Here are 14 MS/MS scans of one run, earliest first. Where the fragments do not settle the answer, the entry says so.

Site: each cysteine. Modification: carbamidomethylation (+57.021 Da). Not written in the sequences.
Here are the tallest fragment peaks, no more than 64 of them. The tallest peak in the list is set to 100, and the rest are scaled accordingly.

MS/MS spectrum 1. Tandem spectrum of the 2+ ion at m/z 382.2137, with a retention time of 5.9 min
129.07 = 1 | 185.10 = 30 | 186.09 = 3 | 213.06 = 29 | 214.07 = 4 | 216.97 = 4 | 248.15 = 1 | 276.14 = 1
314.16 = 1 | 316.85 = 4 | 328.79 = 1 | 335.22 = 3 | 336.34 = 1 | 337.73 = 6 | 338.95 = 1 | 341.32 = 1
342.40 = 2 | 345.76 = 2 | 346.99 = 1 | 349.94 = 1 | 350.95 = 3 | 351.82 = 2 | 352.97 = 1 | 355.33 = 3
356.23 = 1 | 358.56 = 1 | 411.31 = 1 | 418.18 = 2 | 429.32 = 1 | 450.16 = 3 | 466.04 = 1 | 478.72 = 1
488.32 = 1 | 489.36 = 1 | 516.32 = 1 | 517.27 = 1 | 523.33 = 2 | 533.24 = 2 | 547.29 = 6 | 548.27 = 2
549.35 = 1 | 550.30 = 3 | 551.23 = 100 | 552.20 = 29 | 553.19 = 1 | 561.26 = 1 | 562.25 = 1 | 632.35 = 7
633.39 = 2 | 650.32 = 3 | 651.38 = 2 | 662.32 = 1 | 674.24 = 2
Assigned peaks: 335.22 y_3 +STK | 450.16 y_4 +D | 551.23 y_5 +T | 213.06 b_2 +VL | 185.10 a_2 | 552.20 y_5 M+1
Best candidate: VLTDSTK
Posterior probability: 90%
Formula: C32H58N8O13

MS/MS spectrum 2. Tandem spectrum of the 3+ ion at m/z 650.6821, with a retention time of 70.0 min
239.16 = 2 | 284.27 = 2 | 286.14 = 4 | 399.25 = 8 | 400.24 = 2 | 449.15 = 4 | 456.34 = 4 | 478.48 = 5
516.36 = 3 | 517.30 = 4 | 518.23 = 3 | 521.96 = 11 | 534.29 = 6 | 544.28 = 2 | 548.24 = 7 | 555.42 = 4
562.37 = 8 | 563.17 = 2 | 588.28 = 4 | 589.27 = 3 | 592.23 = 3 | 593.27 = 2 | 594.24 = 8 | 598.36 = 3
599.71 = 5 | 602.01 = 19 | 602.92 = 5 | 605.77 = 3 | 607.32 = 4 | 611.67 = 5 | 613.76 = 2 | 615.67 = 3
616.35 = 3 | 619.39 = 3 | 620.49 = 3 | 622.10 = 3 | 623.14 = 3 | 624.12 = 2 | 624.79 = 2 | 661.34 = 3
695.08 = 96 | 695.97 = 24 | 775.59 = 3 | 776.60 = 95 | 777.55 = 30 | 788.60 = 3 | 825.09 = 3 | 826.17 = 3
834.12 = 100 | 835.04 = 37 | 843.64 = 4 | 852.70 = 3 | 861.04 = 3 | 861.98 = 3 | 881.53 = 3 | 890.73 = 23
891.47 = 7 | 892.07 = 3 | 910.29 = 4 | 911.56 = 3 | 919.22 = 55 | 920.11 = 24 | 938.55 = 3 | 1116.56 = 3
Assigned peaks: 456.34 y_4 | 555.42 y_5 +V | 478.48 y_8^2 +PFR | 521.96 y_9^2 +S | 602.01 y_10^2 +C | 695.08 y_12^2 +VS | 776.60 y_13^2 +Y | 834.12 y_14^2 +D | 890.73 y_15^2 +L | 919.22 y_16^2 +G | 284.27 b_3 +IGL | 399.25 b_4 +D | 562.37 b_5 +Y | 661.34 b_6 +V | 544.28 b_5-H2O | 400.24 b_4 M+1 | 563.17 b_5 M+1
Best candidate: IGLDYVSCSPFRVPIAR
Posterior probability: 90%
Formula: C88H140N24O24S

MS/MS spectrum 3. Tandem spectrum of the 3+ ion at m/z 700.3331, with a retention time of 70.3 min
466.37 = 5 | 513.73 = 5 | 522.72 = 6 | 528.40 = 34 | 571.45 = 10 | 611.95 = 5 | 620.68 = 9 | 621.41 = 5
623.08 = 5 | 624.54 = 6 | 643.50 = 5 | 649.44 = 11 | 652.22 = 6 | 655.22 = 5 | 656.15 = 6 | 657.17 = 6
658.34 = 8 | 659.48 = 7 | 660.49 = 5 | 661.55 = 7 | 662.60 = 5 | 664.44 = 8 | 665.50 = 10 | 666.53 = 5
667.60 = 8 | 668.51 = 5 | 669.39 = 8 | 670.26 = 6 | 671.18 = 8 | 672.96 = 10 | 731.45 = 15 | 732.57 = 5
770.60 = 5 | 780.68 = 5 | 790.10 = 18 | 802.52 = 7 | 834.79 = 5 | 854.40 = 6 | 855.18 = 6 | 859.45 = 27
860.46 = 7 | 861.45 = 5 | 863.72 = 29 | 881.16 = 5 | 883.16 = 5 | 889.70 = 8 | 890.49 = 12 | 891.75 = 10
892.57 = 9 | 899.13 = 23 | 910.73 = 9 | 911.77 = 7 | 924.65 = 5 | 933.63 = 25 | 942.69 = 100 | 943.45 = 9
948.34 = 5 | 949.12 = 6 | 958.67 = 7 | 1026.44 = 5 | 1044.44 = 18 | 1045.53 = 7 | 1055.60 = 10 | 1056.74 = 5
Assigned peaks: 731.45 y_7 | 802.52 y_8 +A | 859.45 y_9 +G | 958.67 y_10 +V | 1055.60 y_11 +P | 528.40 y_11^2 | 790.10 y_16^2 | 863.72 y_17^2 +F | 899.13 y_18^2 +A | 942.69 y_19^2 +S | 1044.44 b_10 | 571.45 b_11^2 +P | 620.68 b_12^2 +V | 649.44 b_13^2 +G | 891.75 b_18^2 | 933.63 y_19-H2O^2 | 732.57 y_7 M+1 | 860.46 y_9 M+1 | 1045.53 b_10 M+1 | 1056.74 y_11 M+1
Best candidate: SQSAFSEDGLPVGAGLEDLGK and a sodium ion in place of a proton (+21.982 Da), position not fixed by the fragments
Posterior probability: 90%

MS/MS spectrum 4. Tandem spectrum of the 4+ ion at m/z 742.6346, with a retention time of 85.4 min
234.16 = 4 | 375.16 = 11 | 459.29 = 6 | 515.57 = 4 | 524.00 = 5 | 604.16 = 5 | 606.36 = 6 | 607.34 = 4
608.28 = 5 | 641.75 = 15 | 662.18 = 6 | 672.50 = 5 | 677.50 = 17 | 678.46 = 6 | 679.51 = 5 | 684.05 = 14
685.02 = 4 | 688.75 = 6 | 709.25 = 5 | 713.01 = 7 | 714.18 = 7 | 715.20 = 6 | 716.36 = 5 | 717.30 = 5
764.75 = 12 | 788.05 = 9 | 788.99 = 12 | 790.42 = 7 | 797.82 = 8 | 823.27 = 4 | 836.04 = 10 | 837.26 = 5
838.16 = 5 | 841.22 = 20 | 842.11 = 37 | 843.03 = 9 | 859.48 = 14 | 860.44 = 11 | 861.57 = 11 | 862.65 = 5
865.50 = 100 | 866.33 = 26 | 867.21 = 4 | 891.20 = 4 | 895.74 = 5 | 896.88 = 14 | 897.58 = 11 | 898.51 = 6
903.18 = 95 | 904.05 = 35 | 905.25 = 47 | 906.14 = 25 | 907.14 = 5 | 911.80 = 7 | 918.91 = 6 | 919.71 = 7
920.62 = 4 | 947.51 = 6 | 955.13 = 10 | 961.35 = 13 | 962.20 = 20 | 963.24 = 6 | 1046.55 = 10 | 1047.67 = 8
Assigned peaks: no ion series assigned
Best candidate: none found

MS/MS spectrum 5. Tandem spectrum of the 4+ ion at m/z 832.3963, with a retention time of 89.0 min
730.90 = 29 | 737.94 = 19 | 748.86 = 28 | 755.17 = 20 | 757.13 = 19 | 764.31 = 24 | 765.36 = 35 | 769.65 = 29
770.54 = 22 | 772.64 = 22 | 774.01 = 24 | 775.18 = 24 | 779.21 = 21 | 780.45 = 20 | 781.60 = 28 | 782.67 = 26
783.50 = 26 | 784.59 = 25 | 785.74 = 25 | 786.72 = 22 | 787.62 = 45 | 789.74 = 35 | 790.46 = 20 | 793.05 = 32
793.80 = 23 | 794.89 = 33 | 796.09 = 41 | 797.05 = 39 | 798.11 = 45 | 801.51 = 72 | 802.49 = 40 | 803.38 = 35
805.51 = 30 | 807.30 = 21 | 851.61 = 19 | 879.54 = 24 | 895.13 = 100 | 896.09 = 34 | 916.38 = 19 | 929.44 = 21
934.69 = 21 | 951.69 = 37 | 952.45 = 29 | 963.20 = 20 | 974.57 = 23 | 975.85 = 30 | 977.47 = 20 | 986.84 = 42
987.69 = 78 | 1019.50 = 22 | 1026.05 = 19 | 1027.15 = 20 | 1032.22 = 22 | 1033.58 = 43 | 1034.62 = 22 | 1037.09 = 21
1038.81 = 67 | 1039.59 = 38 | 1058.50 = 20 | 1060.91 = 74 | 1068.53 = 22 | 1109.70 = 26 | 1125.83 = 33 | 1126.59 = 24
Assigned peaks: 895.13 y_15^2 | 951.69 y_16^2 +L | 986.84 y_17^2 +A | 1125.83 y_19^2 +NY | 801.51 b_7 | 1033.58 b_17^2 | 802.49 b_7 M+1
Best candidate: DRDIAMVFQNYALYPHMSVYDNM(ox)AFGLK at M+1
Posterior probability: 60%
Also possible: DRDIAMVFQNYALYPHM(ox)SVYDNMAFGLK at M+1 (confidence 25%); something else (confidence 15%)

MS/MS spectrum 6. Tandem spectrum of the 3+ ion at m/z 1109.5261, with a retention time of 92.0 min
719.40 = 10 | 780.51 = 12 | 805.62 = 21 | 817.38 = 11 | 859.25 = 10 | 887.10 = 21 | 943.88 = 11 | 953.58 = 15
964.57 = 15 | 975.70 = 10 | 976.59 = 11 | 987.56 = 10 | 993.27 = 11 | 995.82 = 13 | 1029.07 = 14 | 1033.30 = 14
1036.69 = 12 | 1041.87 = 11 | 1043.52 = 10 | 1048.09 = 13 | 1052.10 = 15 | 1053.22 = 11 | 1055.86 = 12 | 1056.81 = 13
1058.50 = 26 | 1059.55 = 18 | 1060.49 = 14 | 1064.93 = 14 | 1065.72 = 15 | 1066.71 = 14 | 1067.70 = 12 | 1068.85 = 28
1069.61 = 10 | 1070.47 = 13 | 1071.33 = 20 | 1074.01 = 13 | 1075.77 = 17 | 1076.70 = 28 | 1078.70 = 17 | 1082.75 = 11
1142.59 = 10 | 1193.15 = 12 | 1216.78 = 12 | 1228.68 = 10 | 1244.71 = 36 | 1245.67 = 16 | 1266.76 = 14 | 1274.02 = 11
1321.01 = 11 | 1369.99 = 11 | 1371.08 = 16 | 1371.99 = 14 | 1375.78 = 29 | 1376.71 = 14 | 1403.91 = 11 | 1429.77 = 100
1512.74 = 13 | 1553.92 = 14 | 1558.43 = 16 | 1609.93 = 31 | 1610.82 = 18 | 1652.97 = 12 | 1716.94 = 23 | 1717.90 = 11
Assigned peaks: 780.51 y_7 | 1058.50 y_9 +YD | 1244.71 y_11 +SV | 1375.78 y_12 +M | 1512.74 y_13 +H | 1609.93 y_14 +P | 805.62 y_14^2 | 887.10 y_15^2 +Y | 943.88 y_16^2 +L | 964.57 b_8 | 1553.92 b_13 | 1716.94 b_14 +Y | 859.25 b_14^2 | 1041.87 b_17^2 +PHM | 1274.02 b_21^2 | 1059.55 y_9 M+1 | 1245.67 y_11 M+1 | 1376.71 y_12 M+1 | 1610.82 y_14 M+1 | 1717.90 b_14 M+1
Best candidate: DRDIAM(ox)VFQNYALYPHMSVYDNMAFGLK at M+1
Posterior probability: 50%
Also possible: DRDIAM(ox)VFQN(deam)YALYPHMSVYDNMAFGLK (confidence 30%); something else (confidence 20%)

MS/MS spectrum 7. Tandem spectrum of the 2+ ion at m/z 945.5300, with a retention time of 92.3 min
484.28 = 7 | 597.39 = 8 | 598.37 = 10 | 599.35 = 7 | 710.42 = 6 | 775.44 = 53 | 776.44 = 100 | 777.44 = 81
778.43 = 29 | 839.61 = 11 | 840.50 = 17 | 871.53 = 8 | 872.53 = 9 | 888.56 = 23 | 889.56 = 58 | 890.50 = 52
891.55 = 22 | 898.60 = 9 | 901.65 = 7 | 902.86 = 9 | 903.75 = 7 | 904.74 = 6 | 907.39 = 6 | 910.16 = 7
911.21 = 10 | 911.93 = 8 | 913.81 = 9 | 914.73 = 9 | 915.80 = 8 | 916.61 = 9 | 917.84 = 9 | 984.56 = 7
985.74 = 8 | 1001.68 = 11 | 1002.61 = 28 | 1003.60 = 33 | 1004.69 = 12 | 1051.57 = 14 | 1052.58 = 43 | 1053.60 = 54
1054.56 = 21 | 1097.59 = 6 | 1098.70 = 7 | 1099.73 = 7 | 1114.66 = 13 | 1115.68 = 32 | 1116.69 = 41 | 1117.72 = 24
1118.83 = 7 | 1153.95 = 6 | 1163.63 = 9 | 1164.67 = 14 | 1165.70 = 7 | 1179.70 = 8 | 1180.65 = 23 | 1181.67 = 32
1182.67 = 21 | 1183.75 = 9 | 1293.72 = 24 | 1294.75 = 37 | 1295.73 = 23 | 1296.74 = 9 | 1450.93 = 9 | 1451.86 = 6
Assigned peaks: 775.44 y_8 | 888.56 y_9 +L | 1051.57 y_10 +Y | 1180.65 y_11 +Q(deam) | 1293.72 y_12 +L | 597.39 b_6 | 710.42 b_7 +L | 1002.61 b_9 +Q(deam)Y | 1115.68 b_10 +L | 871.53 y_9-NH3 | 1163.63 y_11-NH3 | 984.56 b_9-H2O | 1097.59 b_10-H2O | 1098.70 b_10-NH3 | 839.61 b_8 or y_16^2
Best candidate: VLIDGVLQ(deam)YLPFQAAGGK
Posterior probability: 75%
Also possible: something else (confidence 25%)

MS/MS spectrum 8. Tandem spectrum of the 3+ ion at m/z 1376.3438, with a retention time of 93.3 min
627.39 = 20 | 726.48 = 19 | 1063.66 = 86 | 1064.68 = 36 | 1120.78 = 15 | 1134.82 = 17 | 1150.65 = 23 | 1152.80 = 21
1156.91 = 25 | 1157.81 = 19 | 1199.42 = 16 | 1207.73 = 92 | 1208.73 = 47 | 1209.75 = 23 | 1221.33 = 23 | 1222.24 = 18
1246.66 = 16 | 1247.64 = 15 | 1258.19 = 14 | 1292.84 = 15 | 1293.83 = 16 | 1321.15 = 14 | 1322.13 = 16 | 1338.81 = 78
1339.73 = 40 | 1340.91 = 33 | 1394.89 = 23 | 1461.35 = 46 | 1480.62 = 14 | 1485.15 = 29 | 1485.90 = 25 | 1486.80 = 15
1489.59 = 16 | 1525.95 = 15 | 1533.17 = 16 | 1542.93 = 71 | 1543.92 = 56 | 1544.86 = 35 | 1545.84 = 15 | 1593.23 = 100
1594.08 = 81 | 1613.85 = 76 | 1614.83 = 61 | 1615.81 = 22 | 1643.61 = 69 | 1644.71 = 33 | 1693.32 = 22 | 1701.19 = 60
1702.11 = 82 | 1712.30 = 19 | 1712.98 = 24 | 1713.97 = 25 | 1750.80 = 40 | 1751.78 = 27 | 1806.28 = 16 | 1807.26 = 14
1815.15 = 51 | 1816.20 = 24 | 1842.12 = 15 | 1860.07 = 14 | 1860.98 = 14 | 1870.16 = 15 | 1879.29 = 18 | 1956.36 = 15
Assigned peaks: 1063.66 y_9 | 1150.65 y_10 +S | 1207.73 y_11 +G | 1338.81 y_12 +M | 1485.90 y_13 +F | 1542.93 y_14 +G | 1613.85 y_15 +A | 1712.98 y_16 +V | 1860.07 y_17 +F | 1156.91 y_21^2 | 1815.15 b_16 | 1292.84 b_23^2 | 1321.15 b_24^2 +G | 1394.89 b_25^2 +F | 1525.95 y_14-NH3 | 1842.12 y_17-H2O | 1064.68 y_9 M+1 | 1208.73 y_11 M+1 | 1339.73 y_12 M+1 | 1486.80 y_13 M+1 | 1543.92 y_14 M+1 | 1614.83 y_15 M+1 | 1713.97 y_16 M+1 | 1816.20 b_16 M+1 | 1860.98 y_17 M+1
Best candidate: DGVIQQVDTPQNLYDKPQNLFVAGFMGSPQMNFLDAK at M+1
Posterior probability: 80%
Also possible: something else (confidence 20%)

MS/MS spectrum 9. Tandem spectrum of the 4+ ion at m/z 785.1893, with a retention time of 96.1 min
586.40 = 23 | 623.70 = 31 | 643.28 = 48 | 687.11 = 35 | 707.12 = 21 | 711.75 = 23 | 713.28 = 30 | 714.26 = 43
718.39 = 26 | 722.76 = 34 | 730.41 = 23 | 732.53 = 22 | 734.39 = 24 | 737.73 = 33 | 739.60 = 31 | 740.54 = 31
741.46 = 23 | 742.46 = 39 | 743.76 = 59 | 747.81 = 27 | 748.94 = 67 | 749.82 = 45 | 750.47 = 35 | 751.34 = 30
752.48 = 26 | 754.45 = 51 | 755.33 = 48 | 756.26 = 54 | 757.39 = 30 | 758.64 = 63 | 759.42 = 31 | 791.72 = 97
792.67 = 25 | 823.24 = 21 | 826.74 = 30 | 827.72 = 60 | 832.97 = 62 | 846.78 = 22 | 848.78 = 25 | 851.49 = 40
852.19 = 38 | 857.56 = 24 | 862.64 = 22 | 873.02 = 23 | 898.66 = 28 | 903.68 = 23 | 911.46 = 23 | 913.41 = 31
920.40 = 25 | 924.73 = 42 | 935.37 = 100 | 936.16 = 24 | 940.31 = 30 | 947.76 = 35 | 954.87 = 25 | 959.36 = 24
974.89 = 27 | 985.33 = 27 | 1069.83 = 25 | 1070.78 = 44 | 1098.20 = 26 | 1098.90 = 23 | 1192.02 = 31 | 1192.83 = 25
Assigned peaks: 586.40 y_6 | 643.28 y_7 +G | 756.26 y_8 +I | 791.72 y_16^2 | 947.76 y_20^2 | 935.37 b_19^2 | 1192.02 y_25^2 or b_24^2 | 757.39 y_8 M+1
Best candidate: ELGVKPMATFVAGALAGVRPEVMGIGPVAATK
Posterior probability: 75%
Also possible: something else (confidence 25%)

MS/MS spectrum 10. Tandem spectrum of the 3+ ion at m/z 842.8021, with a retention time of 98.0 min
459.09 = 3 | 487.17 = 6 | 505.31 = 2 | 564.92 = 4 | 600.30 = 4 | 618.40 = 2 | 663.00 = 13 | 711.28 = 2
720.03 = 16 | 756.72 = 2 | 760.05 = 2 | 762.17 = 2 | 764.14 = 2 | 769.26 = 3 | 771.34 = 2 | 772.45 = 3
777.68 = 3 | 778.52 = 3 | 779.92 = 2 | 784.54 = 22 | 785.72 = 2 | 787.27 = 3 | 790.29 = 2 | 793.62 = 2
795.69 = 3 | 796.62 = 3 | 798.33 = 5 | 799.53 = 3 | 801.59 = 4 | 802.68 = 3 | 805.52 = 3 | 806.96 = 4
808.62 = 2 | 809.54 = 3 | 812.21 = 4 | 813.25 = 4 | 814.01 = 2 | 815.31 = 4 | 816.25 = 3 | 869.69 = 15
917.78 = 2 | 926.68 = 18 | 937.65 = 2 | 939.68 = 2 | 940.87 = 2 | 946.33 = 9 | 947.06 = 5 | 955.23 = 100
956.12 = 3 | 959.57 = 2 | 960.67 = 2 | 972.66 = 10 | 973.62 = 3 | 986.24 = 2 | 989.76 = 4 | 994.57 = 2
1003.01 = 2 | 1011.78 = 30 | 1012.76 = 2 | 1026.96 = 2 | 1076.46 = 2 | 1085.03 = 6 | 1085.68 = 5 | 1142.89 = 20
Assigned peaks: 972.66 y_10 | 663.00 y_13^2 +PVR | 720.03 y_14^2 +N | 784.54 y_15^2 +E | 869.69 y_17^2 +AV | 926.68 y_18^2 +N | 955.23 y_19^2 +G | 1011.78 y_20^2 +L | 1142.89 y_22^2 +N(deam)F | 505.31 b_4 | 618.40 b_5 +L | 959.57 b_9 | 946.33 y_19-H2O^2 or y_19-NH3^2 | 973.62 y_10 M+1
Best candidate: EIN(deam)FLGNAVENPVRPFVAILGGAK
Posterior probability: 80%
Also possible: EINFLGNAVENPVRPFVAILGGAK at M+1 (confidence 10%)

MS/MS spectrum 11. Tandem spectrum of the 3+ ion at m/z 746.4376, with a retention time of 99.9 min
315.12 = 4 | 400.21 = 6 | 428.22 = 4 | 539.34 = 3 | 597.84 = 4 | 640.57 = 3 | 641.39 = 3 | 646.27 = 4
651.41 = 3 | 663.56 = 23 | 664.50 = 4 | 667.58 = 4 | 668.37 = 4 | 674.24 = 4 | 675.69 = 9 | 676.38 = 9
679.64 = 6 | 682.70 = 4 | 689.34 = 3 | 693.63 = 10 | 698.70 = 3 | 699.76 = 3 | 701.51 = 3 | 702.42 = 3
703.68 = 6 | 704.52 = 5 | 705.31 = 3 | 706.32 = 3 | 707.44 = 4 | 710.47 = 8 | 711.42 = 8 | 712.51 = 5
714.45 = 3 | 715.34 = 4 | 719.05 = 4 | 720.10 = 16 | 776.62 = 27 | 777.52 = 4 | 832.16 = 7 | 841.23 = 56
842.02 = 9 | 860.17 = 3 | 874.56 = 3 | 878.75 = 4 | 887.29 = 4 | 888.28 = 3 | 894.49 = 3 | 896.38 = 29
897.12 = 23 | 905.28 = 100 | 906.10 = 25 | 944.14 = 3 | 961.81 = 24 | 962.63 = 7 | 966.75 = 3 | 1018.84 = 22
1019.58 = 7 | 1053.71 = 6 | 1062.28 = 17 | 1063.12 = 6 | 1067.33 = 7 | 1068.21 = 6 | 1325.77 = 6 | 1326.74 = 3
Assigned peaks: 646.27 y_6 | 1325.77 y_12 | 663.56 y_12^2 | 720.10 y_13^2 +L | 776.62 y_14^2 +L | 841.23 y_15^2 +E | 905.28 y_16^2 +Q | 961.81 y_17^2 +I | 1018.84 y_18^2 +N | 1062.28 y_19^2 +S | 315.12 b_3 +ISN | 428.22 b_4 +I | 539.34 b_5-NH3 | 894.49 b_8-NH3 | 896.38 y_16-H2O^2 or y_16-NH3^2 | 1326.74 y_12 M+1
Best candidate: ISNIQELLPILEQVVQSGKK at M+1
Posterior probability: 90%
Formula: C100H174N26O31

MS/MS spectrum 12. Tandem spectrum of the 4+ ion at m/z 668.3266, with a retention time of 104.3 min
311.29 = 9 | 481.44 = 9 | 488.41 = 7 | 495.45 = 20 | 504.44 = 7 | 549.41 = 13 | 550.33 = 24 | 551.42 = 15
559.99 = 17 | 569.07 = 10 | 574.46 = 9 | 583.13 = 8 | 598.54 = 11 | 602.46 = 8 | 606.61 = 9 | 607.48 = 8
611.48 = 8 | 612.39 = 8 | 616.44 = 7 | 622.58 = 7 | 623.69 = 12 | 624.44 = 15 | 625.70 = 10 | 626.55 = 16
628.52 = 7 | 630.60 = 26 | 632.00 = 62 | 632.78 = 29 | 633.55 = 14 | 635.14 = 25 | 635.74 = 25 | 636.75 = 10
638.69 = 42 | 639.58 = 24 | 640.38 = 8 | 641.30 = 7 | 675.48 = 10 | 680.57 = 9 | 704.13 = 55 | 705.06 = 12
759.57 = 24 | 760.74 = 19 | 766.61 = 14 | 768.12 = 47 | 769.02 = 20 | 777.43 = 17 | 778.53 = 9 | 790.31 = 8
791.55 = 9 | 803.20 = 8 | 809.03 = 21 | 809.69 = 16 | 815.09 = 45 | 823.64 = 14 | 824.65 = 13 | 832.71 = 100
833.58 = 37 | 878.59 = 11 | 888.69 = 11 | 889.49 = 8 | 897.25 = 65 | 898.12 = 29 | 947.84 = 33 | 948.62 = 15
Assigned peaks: 675.48 y_5 | 790.31 y_6 +D | 704.13 y_11^2 | 768.12 y_12^2 +Q | 832.71 y_13^2 +E | 897.25 y_14^2 +E | 947.84 y_15^2 +T | 632.00 y_15^3 | 815.09 y_20^3 | 777.43 b_7 | 878.59 b_8 +T | 504.44 b_9^2 +E | 612.39 b_6-H2O | 778.53 b_7 M+1
Best candidate: DLKN(deam)GTFTEEQIQEFVDHFIMK
Posterior probability: 85%
Also possible: something else (confidence 15%)
Formula: C120H180N28O39S

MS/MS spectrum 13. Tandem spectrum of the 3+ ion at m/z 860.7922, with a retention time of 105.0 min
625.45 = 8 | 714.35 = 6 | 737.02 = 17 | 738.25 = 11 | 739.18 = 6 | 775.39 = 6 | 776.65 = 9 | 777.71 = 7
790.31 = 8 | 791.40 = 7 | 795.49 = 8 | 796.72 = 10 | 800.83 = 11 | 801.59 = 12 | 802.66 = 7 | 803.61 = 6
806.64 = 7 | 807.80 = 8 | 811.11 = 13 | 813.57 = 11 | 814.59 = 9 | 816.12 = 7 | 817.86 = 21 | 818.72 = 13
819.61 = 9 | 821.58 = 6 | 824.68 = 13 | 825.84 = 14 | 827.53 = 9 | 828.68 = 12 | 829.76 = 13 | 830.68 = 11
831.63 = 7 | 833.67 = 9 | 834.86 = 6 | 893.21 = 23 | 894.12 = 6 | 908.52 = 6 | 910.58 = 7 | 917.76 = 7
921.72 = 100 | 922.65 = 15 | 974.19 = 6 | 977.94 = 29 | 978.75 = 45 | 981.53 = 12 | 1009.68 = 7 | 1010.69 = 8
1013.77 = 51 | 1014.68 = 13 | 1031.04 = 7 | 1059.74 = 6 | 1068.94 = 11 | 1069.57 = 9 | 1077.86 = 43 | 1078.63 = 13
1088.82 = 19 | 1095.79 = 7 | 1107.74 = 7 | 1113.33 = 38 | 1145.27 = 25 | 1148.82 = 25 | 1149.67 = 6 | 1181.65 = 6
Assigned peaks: 921.72 y_17^2 | 978.75 y_18^2 +L | 1013.77 y_19^2 +A | 1077.86 y_20^2 +Q | 1113.33 y_21^2 +A | 625.45 b_7 | 795.49 b_9 +LG | 908.52 b_10 +L | 829.76 b_18^2
Best candidate: IGIAAQALGLGEGAVNEAVKYTQER + a sodium ion in place of a proton (+21.982 Da) (site open)
Posterior probability: 40%
Also possible: something else (confidence 60%)

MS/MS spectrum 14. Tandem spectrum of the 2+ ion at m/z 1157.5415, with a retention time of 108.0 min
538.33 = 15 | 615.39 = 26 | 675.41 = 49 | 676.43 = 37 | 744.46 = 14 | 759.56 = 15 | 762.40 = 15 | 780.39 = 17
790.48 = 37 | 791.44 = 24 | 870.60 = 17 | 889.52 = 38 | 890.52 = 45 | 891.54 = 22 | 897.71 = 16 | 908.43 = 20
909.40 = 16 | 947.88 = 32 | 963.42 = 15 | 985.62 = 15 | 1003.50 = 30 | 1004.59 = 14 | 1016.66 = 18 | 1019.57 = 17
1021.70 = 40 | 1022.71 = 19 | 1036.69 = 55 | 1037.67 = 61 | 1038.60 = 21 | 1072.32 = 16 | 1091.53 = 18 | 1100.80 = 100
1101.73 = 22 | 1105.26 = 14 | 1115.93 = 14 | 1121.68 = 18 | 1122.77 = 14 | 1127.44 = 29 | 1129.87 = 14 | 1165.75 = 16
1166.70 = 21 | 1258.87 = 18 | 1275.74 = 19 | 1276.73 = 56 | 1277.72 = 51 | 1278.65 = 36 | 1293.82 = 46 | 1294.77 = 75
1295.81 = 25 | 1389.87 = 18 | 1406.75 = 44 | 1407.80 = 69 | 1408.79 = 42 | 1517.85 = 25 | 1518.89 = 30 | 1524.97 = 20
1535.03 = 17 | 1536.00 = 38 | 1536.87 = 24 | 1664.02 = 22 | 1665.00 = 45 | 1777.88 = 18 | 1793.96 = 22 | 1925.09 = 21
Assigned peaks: 538.33 y_4 | 675.41 y_5 +H | 790.48 y_6 +D | 889.52 y_7 +V | 1036.69 y_8 +F | 1165.75 y_9 +E | 1293.82 y_10 +Q | 1406.75 y_11 +I | 1536.00 y_12 +Q(deam) | 1665.00 y_13 +E | 1793.96 y_14 +E | 897.71 y_14^2 | 947.88 y_15^2 +T | 1072.32 y_17^2 +TF | 1100.80 y_18^2 +G | 908.43 b_8 | 1524.97 b_13 | 1275.74 y_10-H2O | 1389.87 y_11-NH3 | 1517.85 y_12-H2O | 1518.89 y_12-NH3 | 762.40 b_7-NH3 | 890.52 b_8-H2O | 1003.50 b_9-H2O | 1407.80 b_12-H2O | 1021.70 b_9 or y_16^2 | 791.44 y_6 M+1 | 1408.79 b_12-H2O M+1 | 1536.87 y_12 M+1
Best candidate: NGTFTEEQ(deam)IQEFVDHFIMK
Posterior probability: 35%
Also possible: N(deam)GTFTEEQIQEFVDHFIMK (confidence 10%); something else (confidence 55%)

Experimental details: Sample details: organism: Mus musculus gut microbiota; material: stool; treatment: 15N-labelled diet; mixture: labelled sample plus unlabelled day 0 reference. Digested with trypsin. Fragmentation was carried out by CID, with LTQ Orbitrap Elite as the instrument. MS2 resolution: low (0.5 m/z tolerance).